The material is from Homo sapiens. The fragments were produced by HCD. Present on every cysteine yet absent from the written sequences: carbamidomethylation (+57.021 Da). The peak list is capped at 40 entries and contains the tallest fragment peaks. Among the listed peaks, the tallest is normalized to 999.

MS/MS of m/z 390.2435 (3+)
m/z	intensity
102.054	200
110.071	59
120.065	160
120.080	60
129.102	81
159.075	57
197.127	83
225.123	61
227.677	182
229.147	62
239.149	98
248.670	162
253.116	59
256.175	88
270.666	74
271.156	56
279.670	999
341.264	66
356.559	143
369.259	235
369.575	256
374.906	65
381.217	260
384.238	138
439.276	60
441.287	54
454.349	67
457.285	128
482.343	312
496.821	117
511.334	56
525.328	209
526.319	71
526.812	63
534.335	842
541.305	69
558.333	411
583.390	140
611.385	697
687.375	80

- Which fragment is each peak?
  y1 +T (120.065); y5 (558.333); y5^2+ (279.670); y6 +E (687.375); b2 +VR (256.175); b3 +I (369.259); b4 +I (482.343); b5 +E (611.385); b8^2+ +PRK (496.821); b9^2+ +G (525.328); y1-18 (102.054); y2-18 (159.075); y5-17 (541.305); y5-18^2+ (270.666); y5-17^2+ (271.156); y9-18^2+ (526.319); y9-17^2+ (526.812); b2-17 (239.149); b2-17^2+ (120.080); a3 (341.264); a4 (454.349); a5 (583.390); precursor-18^3+ (384.238); internal PRKG (439.276)

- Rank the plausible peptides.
  VRIIEPRKGT
Match confidence: near certain, 99%
Not ruled out: none found